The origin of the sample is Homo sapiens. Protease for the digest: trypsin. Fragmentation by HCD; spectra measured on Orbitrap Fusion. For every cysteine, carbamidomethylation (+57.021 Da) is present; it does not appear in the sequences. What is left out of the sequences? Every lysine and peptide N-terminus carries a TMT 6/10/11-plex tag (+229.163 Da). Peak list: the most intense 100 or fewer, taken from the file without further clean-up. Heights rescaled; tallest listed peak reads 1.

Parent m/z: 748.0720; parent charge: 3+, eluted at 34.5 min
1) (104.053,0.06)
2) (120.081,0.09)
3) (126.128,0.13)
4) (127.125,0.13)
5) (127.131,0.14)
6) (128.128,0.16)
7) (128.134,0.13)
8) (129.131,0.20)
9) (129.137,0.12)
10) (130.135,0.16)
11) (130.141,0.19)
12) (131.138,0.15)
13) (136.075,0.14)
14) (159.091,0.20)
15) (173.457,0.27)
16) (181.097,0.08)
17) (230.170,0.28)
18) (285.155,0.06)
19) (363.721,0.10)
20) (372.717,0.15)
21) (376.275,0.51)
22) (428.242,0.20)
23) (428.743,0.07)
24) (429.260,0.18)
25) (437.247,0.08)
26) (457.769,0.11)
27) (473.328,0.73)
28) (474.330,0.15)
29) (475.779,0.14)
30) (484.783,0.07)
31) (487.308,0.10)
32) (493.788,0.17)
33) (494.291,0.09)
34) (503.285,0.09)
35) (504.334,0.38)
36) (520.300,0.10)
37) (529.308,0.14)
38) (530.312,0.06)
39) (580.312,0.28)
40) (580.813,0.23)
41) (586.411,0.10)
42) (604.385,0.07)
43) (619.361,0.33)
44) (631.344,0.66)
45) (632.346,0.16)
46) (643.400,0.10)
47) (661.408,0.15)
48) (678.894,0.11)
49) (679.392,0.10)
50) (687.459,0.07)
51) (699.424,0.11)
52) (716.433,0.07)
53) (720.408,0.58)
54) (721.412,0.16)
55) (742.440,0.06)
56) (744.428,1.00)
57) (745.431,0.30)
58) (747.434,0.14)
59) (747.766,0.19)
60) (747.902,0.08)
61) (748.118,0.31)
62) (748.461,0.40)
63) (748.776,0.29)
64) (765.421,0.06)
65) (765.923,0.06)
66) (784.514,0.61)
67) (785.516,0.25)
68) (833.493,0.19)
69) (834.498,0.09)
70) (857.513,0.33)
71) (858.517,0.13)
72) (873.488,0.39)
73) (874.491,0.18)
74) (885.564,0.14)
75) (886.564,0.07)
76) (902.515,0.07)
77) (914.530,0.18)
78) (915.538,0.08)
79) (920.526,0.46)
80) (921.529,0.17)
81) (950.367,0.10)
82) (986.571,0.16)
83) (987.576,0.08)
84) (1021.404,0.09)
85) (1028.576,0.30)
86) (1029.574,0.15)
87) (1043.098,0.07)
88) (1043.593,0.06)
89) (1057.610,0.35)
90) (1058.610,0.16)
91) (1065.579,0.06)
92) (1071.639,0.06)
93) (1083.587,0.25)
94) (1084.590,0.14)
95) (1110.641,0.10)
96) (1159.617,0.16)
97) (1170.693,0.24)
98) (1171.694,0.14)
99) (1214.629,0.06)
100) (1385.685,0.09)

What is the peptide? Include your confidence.
MAAQIIGNMYSLTDQK 99%

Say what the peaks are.
104.053 imm(M) | 126.128 tag reporter | 127.125 tag reporter | 127.131 tag reporter | 128.128 tag reporter | 128.134 tag reporter | 129.131 tag reporter | 129.137 tag reporter | 130.135 tag reporter | 130.141 tag reporter | 131.138 tag reporter | 136.075 imm(Y) | 230.170 cleaved tag | 285.155 int(IGN) | 376.275 y1 | 487.308 y2-NH3 | 503.285 b3 | 504.334 y2 | 619.361 y3 | 631.344 b4 | 632.346 b4 M+1 | 716.433 a5 | 720.408 y4 | 721.412 y4 M+1 | 744.428 b5 | 745.431 b5 M+1 | 833.493 y5 | 834.498 y5 M+1 | 857.513 b6 | 858.517 b6 M+1 | 902.515 y6-H2O | 914.530 b7 | 915.538 b7 M+1 | 920.526 y6 | 921.529 y6 M+1 | 1028.576 b8 | 1029.574 b8 M+1 | 1065.579 y7-H2O | 1083.587 y7 | 1084.590 y7 M+1 | 1159.617 b9 | 1214.629 y8 | 1385.685 y10
Likely interfering peptide: ATQITELALWTPTLPK, charge 3, m/z 747.78; its peaks: 473.328 y2 | 530.312 b3 | 586.411 y3 | 643.400 b4 | 687.459 y4 | 784.514 y5 | 873.488 b6 | 885.564 y6 | 986.571 b7 | 1057.610 b8 | 1071.639 y7 | 1170.693 b9